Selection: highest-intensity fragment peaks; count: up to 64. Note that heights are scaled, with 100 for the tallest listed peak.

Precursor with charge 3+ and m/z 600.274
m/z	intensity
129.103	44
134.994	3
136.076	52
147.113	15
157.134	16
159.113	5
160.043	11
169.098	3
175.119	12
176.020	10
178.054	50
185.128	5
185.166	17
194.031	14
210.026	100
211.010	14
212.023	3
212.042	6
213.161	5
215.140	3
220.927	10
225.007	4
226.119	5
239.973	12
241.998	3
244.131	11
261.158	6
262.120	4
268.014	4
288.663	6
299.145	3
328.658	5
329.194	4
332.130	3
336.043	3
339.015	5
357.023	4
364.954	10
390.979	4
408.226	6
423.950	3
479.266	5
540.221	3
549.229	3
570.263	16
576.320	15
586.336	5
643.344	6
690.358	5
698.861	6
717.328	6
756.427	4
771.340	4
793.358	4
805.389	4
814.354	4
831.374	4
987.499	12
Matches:
1. KDYYFNYDNPAFNK (0.99)
PTMs: none
Explained intensity: 33%
Cleavages seen: 11 of 13
Observed mass: 1797.800 Da
Peak annotations: 129.103 y1-H2O, 136.076 imm Y, 147.113 y1, 226.119 b2-H2O, 244.131 b2, 261.158 y2, 288.663 y5 2+, 408.226 y3, 479.266 y4, 570.263 b4, 576.320 y5, 690.358 y6, 717.328 b5, 805.389 y7, 814.354 b6-NH3, 831.374 b6

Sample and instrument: Enzymatic digestion was performed using trypsin. Measurements were performed with Q Exactive as the instrument.